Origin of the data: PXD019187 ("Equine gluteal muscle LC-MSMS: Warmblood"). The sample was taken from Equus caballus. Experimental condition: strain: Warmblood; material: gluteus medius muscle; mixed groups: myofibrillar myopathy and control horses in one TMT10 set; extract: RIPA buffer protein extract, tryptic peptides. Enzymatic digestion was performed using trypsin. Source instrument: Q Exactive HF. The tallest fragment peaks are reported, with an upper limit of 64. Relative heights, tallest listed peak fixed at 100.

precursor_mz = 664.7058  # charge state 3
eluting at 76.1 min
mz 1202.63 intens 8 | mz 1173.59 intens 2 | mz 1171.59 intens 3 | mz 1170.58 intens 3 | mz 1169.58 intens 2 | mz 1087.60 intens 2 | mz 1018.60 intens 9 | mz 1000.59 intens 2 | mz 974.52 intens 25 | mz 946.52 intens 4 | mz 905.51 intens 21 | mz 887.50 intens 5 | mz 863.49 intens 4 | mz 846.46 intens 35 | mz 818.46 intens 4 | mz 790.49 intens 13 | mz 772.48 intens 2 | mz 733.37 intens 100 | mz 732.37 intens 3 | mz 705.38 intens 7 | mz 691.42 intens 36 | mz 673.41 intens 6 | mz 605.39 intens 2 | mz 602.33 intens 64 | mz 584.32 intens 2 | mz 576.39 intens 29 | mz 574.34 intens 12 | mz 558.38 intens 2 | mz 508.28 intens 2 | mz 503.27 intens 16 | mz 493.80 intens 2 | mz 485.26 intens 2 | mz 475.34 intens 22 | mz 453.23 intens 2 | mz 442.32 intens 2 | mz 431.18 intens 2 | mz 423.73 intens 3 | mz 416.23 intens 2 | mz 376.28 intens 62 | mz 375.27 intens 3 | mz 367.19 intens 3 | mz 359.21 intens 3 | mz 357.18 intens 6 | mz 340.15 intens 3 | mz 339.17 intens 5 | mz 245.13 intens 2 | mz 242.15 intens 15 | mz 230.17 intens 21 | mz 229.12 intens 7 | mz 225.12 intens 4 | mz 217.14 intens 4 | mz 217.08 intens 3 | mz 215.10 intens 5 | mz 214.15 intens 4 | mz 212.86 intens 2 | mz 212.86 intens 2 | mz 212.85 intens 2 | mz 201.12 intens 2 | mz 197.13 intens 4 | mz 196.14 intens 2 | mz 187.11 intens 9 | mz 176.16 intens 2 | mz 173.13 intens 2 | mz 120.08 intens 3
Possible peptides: {"(tmt)-EGSVMLQIDVDTVK(tmt)": "confident"}
Molecular formula: C81[13C]8H152N18[15N]2O28S
Theoretical neutral mass: 1991.1015 Da
Explained intensity: 90%
Bond coverage: 13 of 13
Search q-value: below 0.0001
Neutral mass: 1991.096 Da
What each peak is:
  733.37 b5
  602.33 b4
  376.28 y1
  691.42 y4
  846.46 b6
  576.39 y3
  974.52 b7
  475.34 y2
  230.17 cleaved tag
  905.51 y6
  503.27 b3
  242.15 LQ internal
  790.49 y5
  574.34 a4
  187.11 SV internal
  1018.60 y7
  1202.63 b9
  705.38 a5
  229.12 ID internal
  673.41 y4-H2O
  357.18 QID internal
  887.50 y6-H2O
  215.10 DV internal
  217.14 ML-CO internal
  946.52 a7
  214.15 LQ-CO internal
  818.46 a6
  359.21 b1
  217.08 DT internal
  173.13 TV-CO internal
  584.32 b4-H2O
  772.48 y5-H2O
  201.12 TV internal
  1087.60 b8
  416.23 b2
  485.26 b3-H2O
  558.38 y3-H2O
  245.13 ML internal
  431.18 DVDT internal
  1000.59 y7-H2O